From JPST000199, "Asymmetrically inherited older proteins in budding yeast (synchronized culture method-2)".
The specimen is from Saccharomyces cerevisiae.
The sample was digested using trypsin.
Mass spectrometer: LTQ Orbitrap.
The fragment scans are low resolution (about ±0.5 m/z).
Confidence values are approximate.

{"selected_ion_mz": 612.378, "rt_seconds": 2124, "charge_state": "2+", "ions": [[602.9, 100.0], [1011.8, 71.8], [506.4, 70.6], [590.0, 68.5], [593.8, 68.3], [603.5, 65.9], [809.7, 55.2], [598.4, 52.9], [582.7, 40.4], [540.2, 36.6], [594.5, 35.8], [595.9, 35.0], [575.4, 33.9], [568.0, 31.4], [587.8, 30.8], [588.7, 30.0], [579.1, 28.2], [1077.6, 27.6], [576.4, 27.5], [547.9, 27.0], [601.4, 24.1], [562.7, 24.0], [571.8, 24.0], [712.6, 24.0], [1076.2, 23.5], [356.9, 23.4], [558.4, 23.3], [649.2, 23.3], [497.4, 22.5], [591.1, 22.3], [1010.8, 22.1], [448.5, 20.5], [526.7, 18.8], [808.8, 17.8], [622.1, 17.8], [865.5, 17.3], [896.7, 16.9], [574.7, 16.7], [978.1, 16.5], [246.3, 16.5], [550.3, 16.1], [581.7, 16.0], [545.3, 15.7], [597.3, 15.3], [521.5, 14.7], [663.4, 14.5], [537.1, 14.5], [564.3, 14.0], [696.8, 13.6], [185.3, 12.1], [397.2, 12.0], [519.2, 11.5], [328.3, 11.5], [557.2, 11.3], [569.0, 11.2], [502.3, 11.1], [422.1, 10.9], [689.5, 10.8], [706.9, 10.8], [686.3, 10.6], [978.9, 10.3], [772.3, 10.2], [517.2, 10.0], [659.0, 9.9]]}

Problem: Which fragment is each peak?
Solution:
575.4  y5
712.6  y6 +H
356.9  y6²⁺
809.7  y7 +P
896.7  y8 +S
1011.8  y9 +D
506.4  y9²⁺
328.3  b3 +IVD
185.3  a2
603.5  parent-H2O²⁺

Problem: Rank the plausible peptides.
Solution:
1) IVDSPHPLIVK[+6.0201], confident

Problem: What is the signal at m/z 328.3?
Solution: m/z: 328.3 | Ion: b3 | Description: the first 3 residues (IVD), charge 1+

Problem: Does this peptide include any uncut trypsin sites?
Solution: No site was missed.